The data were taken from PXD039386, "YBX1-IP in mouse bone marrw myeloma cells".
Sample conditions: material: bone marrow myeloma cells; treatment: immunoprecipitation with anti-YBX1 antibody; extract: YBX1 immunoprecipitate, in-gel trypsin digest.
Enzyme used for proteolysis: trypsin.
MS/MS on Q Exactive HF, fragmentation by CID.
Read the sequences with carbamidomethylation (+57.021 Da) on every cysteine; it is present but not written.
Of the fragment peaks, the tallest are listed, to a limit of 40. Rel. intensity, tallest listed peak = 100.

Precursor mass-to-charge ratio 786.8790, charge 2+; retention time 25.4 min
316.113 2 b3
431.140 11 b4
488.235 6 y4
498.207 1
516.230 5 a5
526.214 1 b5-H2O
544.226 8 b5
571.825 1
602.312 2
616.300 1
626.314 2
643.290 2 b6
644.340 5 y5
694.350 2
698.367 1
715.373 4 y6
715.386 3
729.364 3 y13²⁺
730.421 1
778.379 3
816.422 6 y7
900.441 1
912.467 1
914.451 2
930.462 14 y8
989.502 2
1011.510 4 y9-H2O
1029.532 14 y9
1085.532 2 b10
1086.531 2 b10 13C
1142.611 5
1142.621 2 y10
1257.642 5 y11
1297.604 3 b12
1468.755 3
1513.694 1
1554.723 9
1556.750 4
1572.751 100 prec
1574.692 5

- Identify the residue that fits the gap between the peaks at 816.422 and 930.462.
  A gap of 114.040 fits asparagine (N), residue mass 114.043.

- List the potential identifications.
  #1 DAEDIVNTARPDEK [0.99]

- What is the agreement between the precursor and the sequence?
  The calculated m/z comes out at 786.8786, for an error of +0.5 ppm.

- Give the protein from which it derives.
  Alpha-actinin-4 (Actn4, P57780), residues 243 to 256.

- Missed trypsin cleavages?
  There are none.

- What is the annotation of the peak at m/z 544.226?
  Ion b5 is the peak at m/z 544.226: the first 5 residues (DAEDI), charge 1+.